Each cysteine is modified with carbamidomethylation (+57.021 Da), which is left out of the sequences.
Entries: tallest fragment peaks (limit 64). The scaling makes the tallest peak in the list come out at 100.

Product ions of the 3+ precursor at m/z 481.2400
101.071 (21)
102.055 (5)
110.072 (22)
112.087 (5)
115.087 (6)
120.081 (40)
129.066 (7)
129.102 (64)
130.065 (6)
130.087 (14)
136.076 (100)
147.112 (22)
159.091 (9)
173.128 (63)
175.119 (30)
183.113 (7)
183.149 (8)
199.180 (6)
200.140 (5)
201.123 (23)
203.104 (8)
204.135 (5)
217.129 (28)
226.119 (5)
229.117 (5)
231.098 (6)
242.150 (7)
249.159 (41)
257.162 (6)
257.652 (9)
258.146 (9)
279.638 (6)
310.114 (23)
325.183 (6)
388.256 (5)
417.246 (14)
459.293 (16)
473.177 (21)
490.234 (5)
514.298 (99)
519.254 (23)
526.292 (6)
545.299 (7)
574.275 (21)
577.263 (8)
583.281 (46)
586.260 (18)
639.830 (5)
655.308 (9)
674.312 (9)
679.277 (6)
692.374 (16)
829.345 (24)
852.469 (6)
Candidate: YIQVEIPSGSGNR with a sodium ion in place of a proton (+21.982 Da) (unlocalised) [fairly confident]
Source protein: Endolytic murein transglycosylase (mltG, A0AAX1K374) | Residues: 306-318 | Species: Streptococcus mutans
Interpreted peaks: 101.07 -> immonium Q; 112.09 -> immonium R-NH3; 136.08 -> immonium Y; 175.12 -> y_1; 249.16 -> a_2; 490.23 -> y_5; 519.25 -> y_10++; 574.28 -> y_11-H2O++; 577.26 -> y_6; 583.28 -> y_11++; 639.83 -> y_12++; 655.31 -> b_5; 674.31 -> y_7

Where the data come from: Origin (species): Streptococcus mutans serotype C. Recorded for this sample: material: cytoplasmic membrane; medium: Terleckyj defined medium; genotype: srtA deletion. Protease for the digest: trypsin. Instrument for these spectra: Q Exactive HF.